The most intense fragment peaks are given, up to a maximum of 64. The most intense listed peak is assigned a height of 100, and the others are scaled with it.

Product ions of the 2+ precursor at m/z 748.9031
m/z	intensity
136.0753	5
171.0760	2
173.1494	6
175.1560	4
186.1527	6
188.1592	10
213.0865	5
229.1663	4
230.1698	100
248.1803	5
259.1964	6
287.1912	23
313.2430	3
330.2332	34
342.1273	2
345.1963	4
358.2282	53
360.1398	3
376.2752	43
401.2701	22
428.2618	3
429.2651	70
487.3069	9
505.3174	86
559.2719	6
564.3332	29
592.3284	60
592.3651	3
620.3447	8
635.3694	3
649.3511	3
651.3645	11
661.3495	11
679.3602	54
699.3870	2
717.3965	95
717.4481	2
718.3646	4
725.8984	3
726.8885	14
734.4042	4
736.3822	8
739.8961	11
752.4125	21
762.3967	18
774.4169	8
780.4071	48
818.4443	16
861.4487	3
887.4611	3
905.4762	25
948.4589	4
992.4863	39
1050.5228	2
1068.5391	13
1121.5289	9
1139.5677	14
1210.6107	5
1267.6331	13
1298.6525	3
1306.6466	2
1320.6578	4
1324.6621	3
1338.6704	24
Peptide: [TMT6plex]-GAAYSTPDEK[TMT6plex] [secure, 99%]
Molecular formula: C60[13C]8H107N13[15N]2O22; Calculated monoisotopic mass: 1495.7924 Da; Intensity explained: 85%; Backbone bonds with an ion: 9 of 9; Neutral mass: 1495.792 Da; Residues whose order the peaks leave open: none
Fragment ions:
136.0753	5	imm. Y
171.0760	2	unassigned
173.1494	6	unassigned
175.1560	4	unassigned
186.1527	6	unassigned
188.1592	10	unassigned
213.0865	5	PD internal
229.1663	4	unassigned
230.1698	100	whole tag
248.1803	5	unassigned
259.1964	6	a1
287.1912	23	b1
313.2430	3	unassigned
330.2332	34	a2
342.1273	2	PDE internal
345.1963	4	unassigned
358.2282	53	b2
360.1398	3	unassigned
376.2752	43	y1
401.2701	22	a3
428.2618	3	unassigned
429.2651	70	b3
487.3069	9	y2-H2O
505.3174	86	y2
559.2719	6	unassigned
564.3332	29	a4
592.3284	60	b4
592.3651	3	unassigned
620.3447	8	y3
635.3694	3	unassigned
649.3511	3	unassigned
651.3645	11	a5
661.3495	11	b5-H2O
679.3602	54	b5
699.3870	2	y4-H2O
717.3965	95	y4
717.4481	2	unassigned
718.3646	4	unassigned
725.8984	3	unassigned
726.8885	14	unassigned
734.4042	4	unassigned
736.3822	8	unassigned
739.8961	11	prec-H2O^2+
752.4125	21	a6
762.3967	18	b6-H2O
774.4169	8	unassigned
780.4071	48	b6
818.4443	16	y5
861.4487	3	unassigned
887.4611	3	y6-H2O
905.4762	25	y6
948.4589	4	unassigned
992.4863	39	b8
1050.5228	2	y7-H2O
1068.5391	13	y7
1121.5289	9	b9
1139.5677	14	y8
1210.6107	5	y9
1267.6331	13	unassigned
1298.6525	3	unassigned
1306.6466	2	unassigned
1320.6578	4	unassigned
1324.6621	3	unassigned
1338.6704	24	unassigned

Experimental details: The proteins had been digested by trypsin. Instrument: Orbitrap Fusion Lumos.